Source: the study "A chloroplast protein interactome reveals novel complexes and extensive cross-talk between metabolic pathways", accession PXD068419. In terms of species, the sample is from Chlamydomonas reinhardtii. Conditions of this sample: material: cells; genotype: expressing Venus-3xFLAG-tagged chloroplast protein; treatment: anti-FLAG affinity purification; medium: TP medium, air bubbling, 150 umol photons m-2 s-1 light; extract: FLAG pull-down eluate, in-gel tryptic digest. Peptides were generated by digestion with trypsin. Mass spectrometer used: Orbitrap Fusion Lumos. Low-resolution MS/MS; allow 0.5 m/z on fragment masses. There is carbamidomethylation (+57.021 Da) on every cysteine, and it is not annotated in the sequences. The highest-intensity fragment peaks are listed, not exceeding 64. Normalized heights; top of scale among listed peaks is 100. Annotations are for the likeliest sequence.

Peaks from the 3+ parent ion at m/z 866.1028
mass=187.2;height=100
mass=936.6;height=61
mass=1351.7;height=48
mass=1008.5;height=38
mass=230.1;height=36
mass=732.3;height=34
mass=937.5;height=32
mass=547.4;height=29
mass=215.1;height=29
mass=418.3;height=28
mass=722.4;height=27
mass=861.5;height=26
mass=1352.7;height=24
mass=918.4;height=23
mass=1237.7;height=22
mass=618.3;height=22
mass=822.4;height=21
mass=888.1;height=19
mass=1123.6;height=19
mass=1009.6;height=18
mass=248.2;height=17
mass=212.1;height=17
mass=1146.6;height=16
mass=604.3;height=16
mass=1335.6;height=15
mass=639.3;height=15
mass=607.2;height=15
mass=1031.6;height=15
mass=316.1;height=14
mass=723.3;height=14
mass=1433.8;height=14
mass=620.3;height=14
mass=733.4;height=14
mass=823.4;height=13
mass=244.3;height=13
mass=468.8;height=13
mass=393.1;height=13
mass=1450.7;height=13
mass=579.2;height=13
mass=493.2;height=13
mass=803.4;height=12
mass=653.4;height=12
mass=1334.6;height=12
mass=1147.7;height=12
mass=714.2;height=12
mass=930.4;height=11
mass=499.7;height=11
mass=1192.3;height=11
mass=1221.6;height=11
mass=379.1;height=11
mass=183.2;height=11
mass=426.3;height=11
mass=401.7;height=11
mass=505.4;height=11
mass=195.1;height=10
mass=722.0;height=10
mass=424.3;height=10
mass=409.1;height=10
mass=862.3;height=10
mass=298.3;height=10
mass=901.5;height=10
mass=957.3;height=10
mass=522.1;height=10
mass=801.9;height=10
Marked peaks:
- 187.2: a2
- 215.1: b2
- 248.2: y2
- 298.3: b3-H2O
- 316.1: b3
- 418.3: y4
- 426.3: b4-H2O
- 468.8: b8^2
- 547.4: y5
- 618.3: y6
- 732.3: y7
- 733.4: y7 M+1
- 822.4: b7
- 823.4: b7 M+1
- 861.5: y8
- 862.3: y8 M+1
- 888.1: y16^2
- 918.4: b8-H2O
- 936.6: b8
- 937.5: b8 M+1
- 1008.5: y9
- 1009.6: y9 M+1
- 1123.6: y10
- 1146.6: b10
- 1147.7: b10 M+1
- 1237.7: y11
- 1334.6: y12-NH3
- 1351.7: y12
- 1352.7: y12 M+1
- 1450.7: y13
Putative peptide: TLTQYSKNPLVNNDFENAEGLTK, high, 99%
Molecular formula: C113H178N30O40
Precursor error: +1.9 ppm
Bond coverage: 15 of 22
Protein match: Small ribosomal subunit protein uS3c (rps3, Q08365)
Observed mass: 2595.287 Da
Residues whose order the peaks leave open: T1-L2, Q4-K7, P9-L10, G20-L21, T22-K23